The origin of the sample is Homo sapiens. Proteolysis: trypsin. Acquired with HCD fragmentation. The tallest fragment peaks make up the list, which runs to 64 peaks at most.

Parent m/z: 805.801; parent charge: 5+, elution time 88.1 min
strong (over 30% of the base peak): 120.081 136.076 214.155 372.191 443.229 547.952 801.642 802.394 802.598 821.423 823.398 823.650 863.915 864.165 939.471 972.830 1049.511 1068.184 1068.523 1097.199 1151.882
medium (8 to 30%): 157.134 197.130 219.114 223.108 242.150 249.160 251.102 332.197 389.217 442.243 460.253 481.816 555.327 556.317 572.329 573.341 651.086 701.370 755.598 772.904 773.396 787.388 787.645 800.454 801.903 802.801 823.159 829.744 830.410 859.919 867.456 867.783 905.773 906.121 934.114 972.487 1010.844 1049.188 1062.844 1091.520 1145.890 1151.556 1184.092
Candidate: QLFALYSGNDVTDISDDRFPKPPEIANGYVEHLFR at M+1 - 0.75; or QLFALYSGN(+0.98)DVTDISDDRFPKPPEIANGYVEHLFR - 0.10
The 1 Da shift has two readings: isotope or deamidation.
Organism: Homo sapiens
Precursor neutral mass: 4023.969 Da (M+1 peak)
Fragment ions (top candidate): 572.329: y4, 701.370: y5 +E, 800.454: y6 +V, 772.904: y13++, 821.423: y14++ +P, 547.952: y14+++, 829.744: y21+++, 867.456: y22+++ +I, 905.773: y23+++ +D, 939.471: y24+++ +T, 972.487: y25+++ +V, 1010.844: y26+++ +D, 242.150: b2 +QL, 389.217: b3 +F, 460.253: b4 +A, 573.341: b5 +L, 1151.556: b31+++, 372.191: b3-NH3, 442.243: b4-H2O, 443.229: b4-NH3, 555.327: b5-H2O, 556.317: b5-NH3, 1091.520: b10-H2O, 214.155: a2, 332.197: int LFA, 120.081: imm F, 136.076: imm Y, 867.783: y22+++ iso1, 972.830: y25+++ iso1, 1151.882: b31+++ iso1